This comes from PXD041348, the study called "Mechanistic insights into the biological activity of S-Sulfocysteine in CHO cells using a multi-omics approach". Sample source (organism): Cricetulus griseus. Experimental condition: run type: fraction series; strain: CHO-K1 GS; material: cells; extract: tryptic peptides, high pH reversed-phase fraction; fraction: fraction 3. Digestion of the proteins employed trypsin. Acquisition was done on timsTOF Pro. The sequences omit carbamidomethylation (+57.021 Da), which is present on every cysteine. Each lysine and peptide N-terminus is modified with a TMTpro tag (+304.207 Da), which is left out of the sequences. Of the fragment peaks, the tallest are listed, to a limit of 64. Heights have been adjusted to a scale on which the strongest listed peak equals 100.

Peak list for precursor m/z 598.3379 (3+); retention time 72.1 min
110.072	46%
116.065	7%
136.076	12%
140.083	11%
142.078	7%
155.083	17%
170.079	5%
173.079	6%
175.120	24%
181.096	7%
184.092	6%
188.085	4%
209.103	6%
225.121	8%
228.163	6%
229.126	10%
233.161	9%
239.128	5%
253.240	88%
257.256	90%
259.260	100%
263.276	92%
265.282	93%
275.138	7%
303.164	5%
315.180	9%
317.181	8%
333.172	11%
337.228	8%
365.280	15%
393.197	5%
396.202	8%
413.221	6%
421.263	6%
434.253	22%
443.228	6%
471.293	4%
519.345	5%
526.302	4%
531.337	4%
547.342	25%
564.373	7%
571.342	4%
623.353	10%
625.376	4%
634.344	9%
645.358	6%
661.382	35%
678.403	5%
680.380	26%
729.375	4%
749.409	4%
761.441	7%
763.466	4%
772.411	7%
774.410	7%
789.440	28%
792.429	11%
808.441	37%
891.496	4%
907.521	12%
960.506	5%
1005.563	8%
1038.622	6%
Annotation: 175.120 y1 | 413.221 y3 | 526.302 y4 | 623.353 y5 | 680.380 y6 | 808.441 y7 | 907.521 y8 | 434.253 b1 | 547.342 b2 | 661.382 b3 | 789.440 b4 | 396.202 y3-NH3 | 772.411 b4-NH3 | 519.345 a2 | 761.441 a4 | 110.072 imm H
Candidate peptides:
- ELNQPVQGPLTHR: 0.99
Molecular formula: C72[13C]7H130N22[15N]2O23 | Calculated mass: 1791.9916 Da | Error: +0.1 ppm | Intensity explained: 28% | Stretches of unproven order: T11-H12